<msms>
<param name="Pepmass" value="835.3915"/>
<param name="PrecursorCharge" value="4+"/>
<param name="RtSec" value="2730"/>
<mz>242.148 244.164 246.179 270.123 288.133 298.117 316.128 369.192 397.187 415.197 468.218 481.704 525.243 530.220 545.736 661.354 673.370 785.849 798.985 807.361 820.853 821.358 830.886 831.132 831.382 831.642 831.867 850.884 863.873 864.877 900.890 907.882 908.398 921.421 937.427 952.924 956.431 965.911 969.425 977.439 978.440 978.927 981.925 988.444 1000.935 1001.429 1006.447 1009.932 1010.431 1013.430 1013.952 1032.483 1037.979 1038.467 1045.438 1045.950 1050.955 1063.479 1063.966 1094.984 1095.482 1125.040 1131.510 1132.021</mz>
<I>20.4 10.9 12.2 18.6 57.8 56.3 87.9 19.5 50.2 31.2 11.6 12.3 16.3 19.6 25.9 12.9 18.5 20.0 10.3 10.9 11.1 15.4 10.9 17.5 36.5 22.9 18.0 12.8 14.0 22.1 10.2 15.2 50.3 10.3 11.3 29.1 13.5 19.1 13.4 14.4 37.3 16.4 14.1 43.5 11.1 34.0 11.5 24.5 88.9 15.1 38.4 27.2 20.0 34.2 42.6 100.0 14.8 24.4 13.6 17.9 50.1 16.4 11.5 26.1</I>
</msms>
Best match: REEDGHTHQWTVYVKPYRNEDMSAYVK
Chance of being right: 0.60
Fragment matches: 397.187 (b3-H2O); 831.382 (precursor-NH3++++ 13C); 1038.467 (y9-H2O); 415.197 (b3); 545.736 (b9++); 530.220 (b4); 831.132 (precursor-NH3++++); 1125.040 (y18++); 977.439 (b24+++); 481.704 (b8++); 246.179 (y2); 830.886 (precursor-H2O++++)

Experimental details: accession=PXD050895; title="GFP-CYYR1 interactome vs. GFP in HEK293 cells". Sample: Homo sapiens. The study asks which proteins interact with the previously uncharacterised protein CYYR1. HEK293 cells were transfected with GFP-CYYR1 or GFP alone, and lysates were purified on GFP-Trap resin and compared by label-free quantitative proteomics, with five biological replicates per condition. Sample details: strain: HEK293; material: cell lysate; extract: GFP-Trap affinity pull-down. The sample was digested using trypsin. Run on Q Exactive HF-X, fragmented with HCD.